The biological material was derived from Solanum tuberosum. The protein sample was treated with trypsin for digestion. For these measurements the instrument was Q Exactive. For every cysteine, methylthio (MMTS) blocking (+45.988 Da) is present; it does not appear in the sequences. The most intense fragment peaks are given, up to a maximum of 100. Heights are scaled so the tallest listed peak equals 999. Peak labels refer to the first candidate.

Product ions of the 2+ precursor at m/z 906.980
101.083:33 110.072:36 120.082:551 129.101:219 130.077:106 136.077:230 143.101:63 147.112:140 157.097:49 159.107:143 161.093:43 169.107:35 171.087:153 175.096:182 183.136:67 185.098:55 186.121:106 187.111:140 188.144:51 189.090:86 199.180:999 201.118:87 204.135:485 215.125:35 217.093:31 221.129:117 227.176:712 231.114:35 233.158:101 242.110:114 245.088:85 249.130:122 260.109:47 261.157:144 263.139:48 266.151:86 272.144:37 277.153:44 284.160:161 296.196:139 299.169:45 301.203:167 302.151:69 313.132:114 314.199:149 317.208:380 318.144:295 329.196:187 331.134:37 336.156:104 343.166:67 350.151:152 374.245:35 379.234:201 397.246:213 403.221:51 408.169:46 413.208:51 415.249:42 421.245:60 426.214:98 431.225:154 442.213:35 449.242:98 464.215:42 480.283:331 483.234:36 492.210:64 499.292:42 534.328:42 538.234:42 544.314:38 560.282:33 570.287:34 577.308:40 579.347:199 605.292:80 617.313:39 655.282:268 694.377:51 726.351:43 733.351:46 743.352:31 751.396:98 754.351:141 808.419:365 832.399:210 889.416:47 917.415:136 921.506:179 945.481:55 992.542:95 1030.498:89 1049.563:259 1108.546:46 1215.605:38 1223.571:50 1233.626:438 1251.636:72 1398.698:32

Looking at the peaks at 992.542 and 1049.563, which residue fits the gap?
Measured gap 57.021 versus residue mass 57.021: a match to glycine (G).

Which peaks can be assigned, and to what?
[(147.112, "y_1 +K"), (204.135, "y_2 +G"), (480.283, "y_4 +YL"), (579.347, "y_5 +V"), (694.377, "y_6 +D"), (751.396, "y_7 +G"), (808.419, "y_8 +G"), (921.506, "y_9 +L"), (992.542, "y_10 +A"), (1049.563, "y_11 +G"), (1398.698, "y_13 +YW"), (227.176, "b_2 +II"), (415.249, "b_4 +ST"), (129.101, "y_1-H2O"), (187.111, "y_2-NH3"), (296.196, "b_3-H2O"), (397.246, "b_4-H2O"), (199.180, "a_2"), (299.169, "int(GALG)"), (136.077, "immonium Y")]

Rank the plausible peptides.
IISTYWGALGGDVYLGK
Reliability: 0.99
Also possible: none close

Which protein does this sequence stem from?
Kunitz-type protease inhibitor (Q3S482), residues 56 to 72; number of other genes with the same peptide: 2.

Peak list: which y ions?
y1, y2, y4, y5, y6, y7, y8, y9, y10, y11 and y13.

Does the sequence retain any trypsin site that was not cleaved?
Zero.

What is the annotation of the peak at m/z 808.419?
The m/z 808.419 peak is y_8, meaning the last 8 residues (GGDVYLGK), charge 1+.